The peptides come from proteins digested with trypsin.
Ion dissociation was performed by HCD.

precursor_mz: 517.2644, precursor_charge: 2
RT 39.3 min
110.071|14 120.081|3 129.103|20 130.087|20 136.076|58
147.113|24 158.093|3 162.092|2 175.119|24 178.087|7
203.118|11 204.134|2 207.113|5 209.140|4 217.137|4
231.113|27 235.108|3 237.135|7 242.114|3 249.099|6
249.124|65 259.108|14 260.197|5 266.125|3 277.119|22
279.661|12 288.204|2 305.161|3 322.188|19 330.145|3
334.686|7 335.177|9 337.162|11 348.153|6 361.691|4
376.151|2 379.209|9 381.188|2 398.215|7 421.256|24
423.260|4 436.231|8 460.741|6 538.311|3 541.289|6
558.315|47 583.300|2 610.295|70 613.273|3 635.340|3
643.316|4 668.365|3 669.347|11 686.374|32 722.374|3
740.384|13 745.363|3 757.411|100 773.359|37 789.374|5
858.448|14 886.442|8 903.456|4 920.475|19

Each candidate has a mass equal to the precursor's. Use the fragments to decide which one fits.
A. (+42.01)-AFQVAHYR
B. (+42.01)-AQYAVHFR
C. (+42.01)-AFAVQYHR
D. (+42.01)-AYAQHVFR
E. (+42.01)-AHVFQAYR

Option: D; peptide: (+42.01)-AYAQHVFR. The b and y ions that match come to 3 for A, 7 for B, 3 for C, 13 for D and 3 for E.

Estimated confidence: firm
Marked peaks: immonium H 110.071 | immonium F 120.081 | immonium Y 136.076 | y1-NH3 158.093 | y1 175.119 | YA-CO internal 207.113 | HV-CO internal 209.140 | YA internal 235.108 | HV internal 237.135 | a2 249.124 | b2-H2O 259.108 | QH internal 266.125 | b2 277.119 | y4++ 279.661 | y2-NH3 305.161 | y2 322.188 | b3-H2O 330.145 | y5-NH3++ 335.177 | AQH internal 337.162 | b3 348.153 | y6++ 379.209 | y3 421.256 | AQHV internal 436.231 | y7++ 460.741 | y4-NH3 541.289 | y4 558.315 | b5 613.273 | y5-NH3 669.347 | y5 686.374 | y6-NH3 740.384 | y6 757.411 | y7-NH3 903.456 | y7 920.475